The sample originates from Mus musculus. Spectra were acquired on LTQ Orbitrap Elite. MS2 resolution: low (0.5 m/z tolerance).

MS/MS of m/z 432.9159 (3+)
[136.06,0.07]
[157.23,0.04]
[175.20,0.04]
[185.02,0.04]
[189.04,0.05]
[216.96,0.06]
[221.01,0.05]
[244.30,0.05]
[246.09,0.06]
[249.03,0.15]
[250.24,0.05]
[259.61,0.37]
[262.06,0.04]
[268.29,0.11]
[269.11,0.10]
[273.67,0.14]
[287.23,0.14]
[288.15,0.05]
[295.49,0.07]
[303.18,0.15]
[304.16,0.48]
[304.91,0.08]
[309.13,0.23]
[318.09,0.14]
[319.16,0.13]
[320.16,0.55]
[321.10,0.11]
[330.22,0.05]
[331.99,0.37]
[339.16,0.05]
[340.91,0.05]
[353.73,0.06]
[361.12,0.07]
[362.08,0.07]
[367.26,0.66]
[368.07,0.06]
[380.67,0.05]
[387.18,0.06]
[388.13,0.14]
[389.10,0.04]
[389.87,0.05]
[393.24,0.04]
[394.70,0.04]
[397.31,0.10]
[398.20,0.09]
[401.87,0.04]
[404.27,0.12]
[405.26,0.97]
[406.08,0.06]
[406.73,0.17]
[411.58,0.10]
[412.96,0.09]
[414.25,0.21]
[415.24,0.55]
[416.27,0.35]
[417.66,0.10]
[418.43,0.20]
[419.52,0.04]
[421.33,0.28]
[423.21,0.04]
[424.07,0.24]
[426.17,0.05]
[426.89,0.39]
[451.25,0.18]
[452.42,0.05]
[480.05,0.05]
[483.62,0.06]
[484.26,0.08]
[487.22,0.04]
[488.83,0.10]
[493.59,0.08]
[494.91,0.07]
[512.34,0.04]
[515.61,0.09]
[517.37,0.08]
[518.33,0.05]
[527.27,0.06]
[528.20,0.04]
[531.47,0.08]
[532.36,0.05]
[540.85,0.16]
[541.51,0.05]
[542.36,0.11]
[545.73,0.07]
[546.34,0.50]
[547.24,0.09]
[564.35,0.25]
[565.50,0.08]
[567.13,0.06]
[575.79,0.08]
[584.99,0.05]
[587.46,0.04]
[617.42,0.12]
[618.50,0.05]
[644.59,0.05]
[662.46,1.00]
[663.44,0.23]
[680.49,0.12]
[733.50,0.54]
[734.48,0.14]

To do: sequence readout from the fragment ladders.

Precursor record: m/z 432.9159 | charge 3+ | neutral mass 1295.726 Da.

With water plus a proton (19.018) as the starting point, the y ladder from the C-terminus reads:
y2 246.09: +227.07 = perhaps A + R, or K/Q + V, or L/I + N (order unknown)
y3 303.18: +57.09 = G
y4 416.27: +113.09 = L/I
y5 517.37: +101.10 = T
y6 680.49: +163.12 = Y
Remaining mass between the last y ion and MH+: 616.24 = an open gap

With a proton (1.007) as the starting point, the b ladder from the N-terminus reads:
b2 249.03: +248.02 = perhaps F + T, or M(+15.99) + T (order unknown)
b3 320.16: +71.13 = A
b5 546.34: +226.18 = perhaps E + P, or L/I + L/I (order unknown)
b6 617.42: +71.08 = A

Together the steps give (248.02 Da)A(226.18 Da)AYTLG(227.07 Da), with each open stretch written as its mass. Read L as L or I.

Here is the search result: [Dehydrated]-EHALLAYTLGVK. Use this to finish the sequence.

[Dehydrated]-EH accounts for the 248.02 gap (calc. 248.091).
LL accounts for the 226.18 gap (calc. 226.168).
VK accounts for the 227.07 gap (calc. 227.163).
Total: 1295.724 Da calculated, 1295.726 Da from the precursor.

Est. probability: 0.99
Assignments:
  136.06 imm(Y)
  246.09 y2
  249.03 b2
  273.67 b5^2
  303.18 y3
  309.13 b6^2
  320.16 b3
  415.24 b4-H2O
  416.27 y4
  426.89 p-H2O^3
  517.37 y5
  546.34 b5
  547.24 b5 isotope
  617.42 b6
  618.50 b6 isotope
  680.49 y6